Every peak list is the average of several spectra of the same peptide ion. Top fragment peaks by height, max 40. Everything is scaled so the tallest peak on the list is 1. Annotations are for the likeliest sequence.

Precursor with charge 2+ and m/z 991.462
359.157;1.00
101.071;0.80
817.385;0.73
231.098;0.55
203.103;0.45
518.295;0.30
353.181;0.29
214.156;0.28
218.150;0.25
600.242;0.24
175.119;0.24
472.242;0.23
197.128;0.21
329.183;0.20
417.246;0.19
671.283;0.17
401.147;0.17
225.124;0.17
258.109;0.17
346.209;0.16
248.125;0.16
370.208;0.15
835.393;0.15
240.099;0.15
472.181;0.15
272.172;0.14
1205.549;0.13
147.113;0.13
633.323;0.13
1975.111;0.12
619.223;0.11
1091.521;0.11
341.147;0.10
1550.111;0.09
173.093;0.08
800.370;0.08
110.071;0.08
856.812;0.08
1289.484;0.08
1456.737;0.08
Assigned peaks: 147.113 y1 | 218.150 y2 | 346.209 y3 | 417.246 y4 | 518.295 y5 | 633.323 y6 | 835.393 y7 | 231.098 b2 | 359.157 b3 | 472.242 b4 | 329.183 y3-NH3 | 817.385 y7-H2O | 341.147 b3-H2O | 203.103 a2 | 173.093 TA internal | 240.099 EQ-H2O internal | 258.109 EQ internal | 370.208 QLQ internal | 101.071 imm(Q)
Plausible peptides:
- TEQLQL(ox)DTAMW(ox)DTAQAK (fairly high, 85%)
- TEQLQL(ox)DTAM(ox)WDTAQAK (very low, 15%)
Modifications: oxidation on L6 and oxidation on W11
Elemental formula: C83H132N22O32S
Cleavages seen: 10 of 16
Taxon: Escherichia coli
Order not fixed by the main ion series: T1-E2, Q5-M10

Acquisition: Biological source: Escherichia coli. Fragmentation | HCD.